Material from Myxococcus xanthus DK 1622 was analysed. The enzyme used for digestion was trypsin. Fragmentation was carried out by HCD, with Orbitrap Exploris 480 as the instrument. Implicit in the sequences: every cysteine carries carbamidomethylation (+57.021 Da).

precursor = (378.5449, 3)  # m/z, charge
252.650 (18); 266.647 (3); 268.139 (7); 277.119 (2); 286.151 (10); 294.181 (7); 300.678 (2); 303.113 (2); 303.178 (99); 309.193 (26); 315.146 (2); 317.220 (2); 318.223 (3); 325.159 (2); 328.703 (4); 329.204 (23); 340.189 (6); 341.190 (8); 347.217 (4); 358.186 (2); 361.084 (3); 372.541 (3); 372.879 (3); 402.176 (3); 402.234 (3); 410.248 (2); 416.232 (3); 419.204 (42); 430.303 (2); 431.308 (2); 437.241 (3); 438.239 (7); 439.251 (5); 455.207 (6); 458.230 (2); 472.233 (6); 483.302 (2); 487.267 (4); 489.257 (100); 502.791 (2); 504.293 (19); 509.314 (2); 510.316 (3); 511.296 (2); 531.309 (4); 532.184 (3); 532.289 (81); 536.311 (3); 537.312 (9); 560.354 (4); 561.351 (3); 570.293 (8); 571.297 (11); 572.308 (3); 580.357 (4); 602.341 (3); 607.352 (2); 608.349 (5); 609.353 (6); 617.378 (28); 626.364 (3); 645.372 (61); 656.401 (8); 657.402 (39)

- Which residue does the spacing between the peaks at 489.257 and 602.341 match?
  Difference 113.084, in line with leucine or isoleucine (L/I) (residue mass 113.084).

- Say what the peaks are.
  303.178 (y3), 489.257 (y4), 602.341 (y5), 419.204 (b3), 532.289 (b4), 266.647 (b4^2), 645.372 (b5), 416.232 (b6^2), 286.151 (y3-17), 472.233 (y4-17), 402.176 (b3-17), 504.293 (a4), 617.378 (a5), 372.541 (p-18^3), 315.146 (int. WGA), 372.879 (p-18^3 M+1)

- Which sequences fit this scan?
  1. FRDLLWGAR, 99%